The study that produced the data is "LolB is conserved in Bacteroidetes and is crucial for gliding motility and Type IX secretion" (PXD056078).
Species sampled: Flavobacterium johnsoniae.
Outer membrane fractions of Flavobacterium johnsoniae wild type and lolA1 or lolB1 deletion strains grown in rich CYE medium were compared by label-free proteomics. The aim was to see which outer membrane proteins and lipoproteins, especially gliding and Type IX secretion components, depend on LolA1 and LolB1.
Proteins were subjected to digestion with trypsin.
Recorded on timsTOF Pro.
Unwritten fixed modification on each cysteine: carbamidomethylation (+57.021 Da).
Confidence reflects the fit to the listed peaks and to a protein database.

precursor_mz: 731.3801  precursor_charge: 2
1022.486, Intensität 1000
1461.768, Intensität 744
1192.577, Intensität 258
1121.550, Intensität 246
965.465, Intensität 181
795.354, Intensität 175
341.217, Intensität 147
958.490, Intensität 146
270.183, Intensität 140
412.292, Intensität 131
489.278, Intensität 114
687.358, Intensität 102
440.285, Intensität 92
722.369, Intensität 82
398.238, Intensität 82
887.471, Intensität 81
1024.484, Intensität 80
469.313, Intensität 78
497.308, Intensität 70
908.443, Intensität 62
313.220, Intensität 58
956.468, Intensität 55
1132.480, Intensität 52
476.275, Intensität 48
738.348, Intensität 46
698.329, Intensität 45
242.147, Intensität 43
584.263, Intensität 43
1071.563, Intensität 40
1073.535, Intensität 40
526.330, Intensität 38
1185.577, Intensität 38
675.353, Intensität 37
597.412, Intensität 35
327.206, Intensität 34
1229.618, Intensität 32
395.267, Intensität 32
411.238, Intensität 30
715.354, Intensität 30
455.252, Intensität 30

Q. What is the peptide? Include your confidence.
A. LGVAVGGLGM(ox)DSLEK
Reliability: secure

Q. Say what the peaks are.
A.
- 476.275: y4
- 738.348: y6
- 795.354: y7
- 908.443: y8
- 965.465: y9
- 1022.486: y10
- 1121.550: y11
- 1192.577: y12
- 270.183: b3
- 341.217: b4
- 440.285: b5
- 497.308: b6
- 1073.535: b12
- 958.490: y10-CH4SO
- 412.292: a5
- 469.313: a6
- 722.369: p-H2O++
- 1461.768: p
- 327.206: int. GVAV

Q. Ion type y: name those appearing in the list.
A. y4, y6, y7, y8, y9, y10, y11 and y12.

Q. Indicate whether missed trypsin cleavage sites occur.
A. Missed sites: 0.

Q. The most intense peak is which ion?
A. The identity of the m/z 1022.486 peak is y10: the last 10 residues (GGLGMDSLEK), charge 1+.